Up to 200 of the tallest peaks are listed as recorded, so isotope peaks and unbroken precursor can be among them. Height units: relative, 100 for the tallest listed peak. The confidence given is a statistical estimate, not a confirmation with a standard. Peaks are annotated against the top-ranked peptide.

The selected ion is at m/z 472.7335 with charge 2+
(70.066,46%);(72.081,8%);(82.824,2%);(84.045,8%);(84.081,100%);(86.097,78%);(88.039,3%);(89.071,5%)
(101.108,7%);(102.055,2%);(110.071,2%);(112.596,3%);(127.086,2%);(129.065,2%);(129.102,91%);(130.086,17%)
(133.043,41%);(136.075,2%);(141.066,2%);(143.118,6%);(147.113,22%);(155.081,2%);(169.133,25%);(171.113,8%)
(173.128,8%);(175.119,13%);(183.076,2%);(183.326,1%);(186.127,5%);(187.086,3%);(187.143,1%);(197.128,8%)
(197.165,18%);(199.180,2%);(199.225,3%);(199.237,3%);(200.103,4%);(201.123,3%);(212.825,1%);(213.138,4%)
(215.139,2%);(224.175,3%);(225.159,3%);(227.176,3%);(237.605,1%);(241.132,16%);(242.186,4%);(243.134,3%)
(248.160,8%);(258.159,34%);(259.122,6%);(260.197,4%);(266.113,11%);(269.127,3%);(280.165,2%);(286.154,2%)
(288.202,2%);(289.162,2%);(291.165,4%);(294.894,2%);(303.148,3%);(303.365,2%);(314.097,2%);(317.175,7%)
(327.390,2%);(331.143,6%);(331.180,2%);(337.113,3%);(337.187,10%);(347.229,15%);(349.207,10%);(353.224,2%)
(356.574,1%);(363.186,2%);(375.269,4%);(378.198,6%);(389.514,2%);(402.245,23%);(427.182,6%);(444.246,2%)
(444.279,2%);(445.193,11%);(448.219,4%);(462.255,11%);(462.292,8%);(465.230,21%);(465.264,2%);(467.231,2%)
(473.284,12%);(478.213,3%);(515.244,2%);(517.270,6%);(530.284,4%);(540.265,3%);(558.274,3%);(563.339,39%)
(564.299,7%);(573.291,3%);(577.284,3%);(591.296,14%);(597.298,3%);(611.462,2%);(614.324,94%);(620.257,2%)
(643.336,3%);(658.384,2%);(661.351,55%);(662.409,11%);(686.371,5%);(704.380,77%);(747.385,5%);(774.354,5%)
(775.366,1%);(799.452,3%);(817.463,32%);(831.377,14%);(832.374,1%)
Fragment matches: y1 at 175.119, y2 at 289.162, y3 at 402.245, y4 at 517.270, y5 at 614.324, y6 at 774.354, y7 at 831.377, b2 at 171.113, b3 at 331.143, y5-NH3 at 597.298, a2 at 143.118, a3 at 303.148, immonium P at 70.066, immonium L/I at 86.097, immonium D at 88.039, immonium C(cam) at 133.043, y7+i at 832.374
First choice: LGC[+57.0215]PDLNR (near certain)
Modifications: carbamidomethylation on C3 | Elemental formula: C38H65N13O13S | Calculated monoisotopic mass: 943.4546 Da | Cleavages seen: 7 of 7 | Protein's organism: Schistosoma mansoni | Order taken from the database: none
Probable co-eluting peptide: KILEDSLK, 2+, precursor 473.28. Ions: y1 at 147.113, b2 at 242.186, y2 at 260.197, y3 at 347.229, y4 at 462.255, y5 at 591.296, b6 at 686.371, y6 at 704.380, b7 at 799.452, y7 at 817.463

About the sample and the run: The sample was taken from Schistosoma mansoni. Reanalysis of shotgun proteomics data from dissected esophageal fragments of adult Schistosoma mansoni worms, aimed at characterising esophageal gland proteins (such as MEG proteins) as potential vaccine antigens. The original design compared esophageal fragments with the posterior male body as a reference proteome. Conditions of this sample: material: esophageal fragment of adult worm; time: adult, 45 days after mouse infection. Peptides were produced with trypsin as the protease. Analysis was carried out on Q Exactive HF.